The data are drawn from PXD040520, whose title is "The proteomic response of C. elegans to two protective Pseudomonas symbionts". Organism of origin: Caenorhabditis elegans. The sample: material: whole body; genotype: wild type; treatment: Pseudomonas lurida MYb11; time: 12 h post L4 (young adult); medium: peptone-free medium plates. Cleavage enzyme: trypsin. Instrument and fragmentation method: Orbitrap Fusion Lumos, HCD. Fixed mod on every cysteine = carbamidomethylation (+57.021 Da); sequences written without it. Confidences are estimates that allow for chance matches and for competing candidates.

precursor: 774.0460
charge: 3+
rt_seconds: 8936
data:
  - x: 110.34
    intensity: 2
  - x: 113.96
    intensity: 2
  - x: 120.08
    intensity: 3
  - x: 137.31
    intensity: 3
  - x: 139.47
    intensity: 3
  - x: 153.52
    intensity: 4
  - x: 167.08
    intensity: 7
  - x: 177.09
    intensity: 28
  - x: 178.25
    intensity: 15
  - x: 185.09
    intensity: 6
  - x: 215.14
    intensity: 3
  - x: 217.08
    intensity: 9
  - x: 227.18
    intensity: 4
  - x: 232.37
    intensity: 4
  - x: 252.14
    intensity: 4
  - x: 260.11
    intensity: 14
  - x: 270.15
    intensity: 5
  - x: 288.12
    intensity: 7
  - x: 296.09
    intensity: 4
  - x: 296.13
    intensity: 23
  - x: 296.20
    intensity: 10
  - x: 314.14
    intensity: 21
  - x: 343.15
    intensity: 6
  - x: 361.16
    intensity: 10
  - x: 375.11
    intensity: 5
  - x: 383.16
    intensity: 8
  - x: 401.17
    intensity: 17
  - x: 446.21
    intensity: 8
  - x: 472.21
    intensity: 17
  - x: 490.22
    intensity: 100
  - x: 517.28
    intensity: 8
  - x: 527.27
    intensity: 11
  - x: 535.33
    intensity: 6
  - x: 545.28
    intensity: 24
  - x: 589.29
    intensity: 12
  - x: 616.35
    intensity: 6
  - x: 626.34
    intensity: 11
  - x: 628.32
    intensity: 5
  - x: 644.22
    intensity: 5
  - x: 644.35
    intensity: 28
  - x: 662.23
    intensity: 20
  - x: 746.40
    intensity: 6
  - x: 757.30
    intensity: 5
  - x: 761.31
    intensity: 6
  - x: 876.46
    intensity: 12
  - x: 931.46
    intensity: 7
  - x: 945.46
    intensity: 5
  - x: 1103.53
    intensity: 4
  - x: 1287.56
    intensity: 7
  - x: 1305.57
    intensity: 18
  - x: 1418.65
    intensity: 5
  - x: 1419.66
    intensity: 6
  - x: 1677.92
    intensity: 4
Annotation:
y(2) 177.09
y(5) 490.22
y(6) 589.29
b(2) 260.11
b(3) 361.16
b(5) 545.28
b(6) 644.35
b(9) 931.46
b(13) 1305.57
b(14) 1418.65
y(3)-H2O 288.12
y(5)-H2O 472.21
b(3)-H2O 343.15
b(5)-H2O 527.27
b(6)-H2O 626.34
b(13)-H2O 1287.56
a(6) 616.35
int(PS-H2O) 167.08
int(PS) 185.09
int(TL) 215.14
int(TD) 217.08
int(II) 227.18
int(PSE-H2O) 296.13
int(PSE) 314.14
int(PSES) 401.17
int(CTLA) 446.21
b(14) M+1 1419.66
Top candidate: VCTLAVTDAGDSDIILSVPSESA
How sure: 0.90
Other candidates: n/a
Monoisotopic mass: 2319.1152 Da | Mass error: +0.4 ppm | Protein: Large ribosomal subunit protein eL30 (rpl-30, Q9XWS4) | Order not fixed by the main ion series: V1-C2, L4-A5, T7-A9, G10-D13, I15-S17, P19-E21, S22-A23